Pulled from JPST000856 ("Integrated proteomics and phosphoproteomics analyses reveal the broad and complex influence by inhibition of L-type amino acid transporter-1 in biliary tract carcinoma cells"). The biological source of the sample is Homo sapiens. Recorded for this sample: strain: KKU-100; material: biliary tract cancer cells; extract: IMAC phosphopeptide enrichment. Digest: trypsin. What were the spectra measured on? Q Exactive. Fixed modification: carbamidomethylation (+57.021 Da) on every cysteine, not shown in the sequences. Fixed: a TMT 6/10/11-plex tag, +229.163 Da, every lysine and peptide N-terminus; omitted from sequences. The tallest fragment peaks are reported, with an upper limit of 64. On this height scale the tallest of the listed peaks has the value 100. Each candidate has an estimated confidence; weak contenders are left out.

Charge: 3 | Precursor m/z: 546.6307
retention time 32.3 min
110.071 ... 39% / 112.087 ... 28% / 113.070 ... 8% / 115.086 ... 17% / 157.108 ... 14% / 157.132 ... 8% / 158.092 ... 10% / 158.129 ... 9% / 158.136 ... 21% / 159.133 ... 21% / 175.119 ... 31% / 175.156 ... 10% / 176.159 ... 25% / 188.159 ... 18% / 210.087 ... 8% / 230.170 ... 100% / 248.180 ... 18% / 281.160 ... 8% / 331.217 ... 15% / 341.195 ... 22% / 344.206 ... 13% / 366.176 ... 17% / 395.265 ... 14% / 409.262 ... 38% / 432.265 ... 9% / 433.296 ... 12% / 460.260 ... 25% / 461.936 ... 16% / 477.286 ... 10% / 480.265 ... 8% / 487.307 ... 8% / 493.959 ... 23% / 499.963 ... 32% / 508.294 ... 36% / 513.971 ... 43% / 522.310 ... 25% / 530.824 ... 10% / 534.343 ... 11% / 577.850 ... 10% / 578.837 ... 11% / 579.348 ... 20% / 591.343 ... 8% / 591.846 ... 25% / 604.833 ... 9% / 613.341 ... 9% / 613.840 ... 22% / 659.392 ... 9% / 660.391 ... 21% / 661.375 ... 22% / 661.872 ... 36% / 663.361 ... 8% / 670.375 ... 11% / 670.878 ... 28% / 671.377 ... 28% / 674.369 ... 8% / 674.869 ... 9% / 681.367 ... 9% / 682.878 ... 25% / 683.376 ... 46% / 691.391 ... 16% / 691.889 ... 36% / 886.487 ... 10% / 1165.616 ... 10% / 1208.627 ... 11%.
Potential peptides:
1. TEKPERPS[+79.9663]R (prob. 0.99)
PTMs: phosphorylation on S8; Molecular formula: C61[13C]8H119N18[15N]2O23P; Theoretical neutral mass: 1636.8704 Da; Error: -0.1 ppm; Explained intensity: 31%; Bond coverage: 5 of 8; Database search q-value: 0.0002; From protein: Kinesin-like protein KIF23 (KIF23, Q02241); Protein positions: 663-671; Organism: Homo sapiens; Neutral mass: 1636.870 Da
Marked peaks:
110.071 ... 39% none / 112.087 ... 28% Imm-R-NH3 / 113.070 ... 8% none / 115.086 ... 17% none / 157.108 ... 14% y1-H2O / 157.132 ... 8% none / 158.092 ... 10% y1-NH3 / 158.129 ... 9% none / 158.136 ... 21% none / 159.133 ... 21% none / 175.119 ... 31% y1 / 175.156 ... 10% none / 176.159 ... 25% none / 188.159 ... 18% none / 210.087 ... 8% none / 230.170 ... 100% cleaved tag / 248.180 ... 18% none / 281.160 ... 8% none / 331.217 ... 15% b1 / 341.195 ... 22% y3-H3PO4 / 344.206 ... 13% none / 366.176 ... 17% none / 395.265 ... 14% none / 409.262 ... 38% b3(2+) / 432.265 ... 9% a2 / 433.296 ... 12% none / 460.260 ... 25% b2 / 461.936 ... 16% none / 477.286 ... 10% none / 480.265 ... 8% none / 487.307 ... 8% none / 493.959 ... 23% none / 499.963 ... 32% none / 508.294 ... 36% none / 513.971 ... 43% prec-H3PO4(3+) / 522.310 ... 25% b5(2+) / 530.824 ... 10% none / 534.343 ... 11% none / 577.850 ... 10% none / 578.837 ... 11% none / 579.348 ... 20% none / 591.343 ... 8% none / 591.846 ... 25% b6-NH3(2+) / 604.833 ... 9% none / 613.341 ... 9% none / 613.840 ... 22% none / 659.392 ... 9% none / 660.391 ... 21% none / 661.375 ... 22% none / 661.872 ... 36% none / 663.361 ... 8% none / 670.375 ... 11% none / 670.878 ... 28% none / 671.377 ... 28% none / 674.369 ... 8% none / 674.869 ... 9% none / 681.367 ... 9% none / 682.878 ... 25% none / 683.376 ... 46% none / 691.391 ... 16% none / 691.889 ... 36% none / 886.487 ... 10% none / 1165.616 ... 10% none / 1208.627 ... 11% none.